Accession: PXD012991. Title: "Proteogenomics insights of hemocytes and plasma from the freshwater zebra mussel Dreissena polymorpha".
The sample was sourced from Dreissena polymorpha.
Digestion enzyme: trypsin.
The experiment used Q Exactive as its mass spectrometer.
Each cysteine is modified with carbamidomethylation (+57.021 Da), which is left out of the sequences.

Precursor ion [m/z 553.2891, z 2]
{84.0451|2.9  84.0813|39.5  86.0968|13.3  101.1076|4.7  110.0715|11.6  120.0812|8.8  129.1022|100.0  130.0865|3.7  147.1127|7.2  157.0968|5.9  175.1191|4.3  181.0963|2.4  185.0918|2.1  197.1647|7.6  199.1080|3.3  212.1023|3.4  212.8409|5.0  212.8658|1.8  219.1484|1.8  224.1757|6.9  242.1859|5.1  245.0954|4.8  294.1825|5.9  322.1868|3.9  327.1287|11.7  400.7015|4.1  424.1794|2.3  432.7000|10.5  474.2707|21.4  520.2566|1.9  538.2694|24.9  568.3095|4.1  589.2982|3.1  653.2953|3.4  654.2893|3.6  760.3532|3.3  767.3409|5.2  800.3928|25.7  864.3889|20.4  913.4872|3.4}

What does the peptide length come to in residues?
9 residues in total.

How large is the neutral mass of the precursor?
The m/z less the proton mass (1.00728), all multiplied by 2, is 1104.564 Da.

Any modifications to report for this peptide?
Yes, the peptide carries oxidation on M7.

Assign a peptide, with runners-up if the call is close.
1) KLPNDPM[+15.9949]FK | 99%

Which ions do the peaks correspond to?
Imm-K-NH3 84.0813, Imm-L/I 86.0968, a1 101.1076, Imm-F 120.0812, y1-H2O 129.1022, y1-NH3 130.0865, y1 147.1127, b2-H2O 224.1757, b2 242.1859, y2 294.1825, internal-PND 327.1287, y7-CH4SO++ 400.7015, internal-PNDP 424.1794, y7++ 432.7000, y4-CH4SO 474.2707, y4-H2O 520.2566, y4 538.2694, b5 568.3095, y5-CH4SO 589.2982, y5 653.2953, y6 767.3409, y7-CH4SO 800.3928, y7 864.3889

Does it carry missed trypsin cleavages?
1 altogether: after K1.

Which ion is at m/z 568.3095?
m/z 568.3095 is b5: the first 5 residues (KLPND), charge 1+.

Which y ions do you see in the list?
y1, y2, y4, y5, y6 and y7.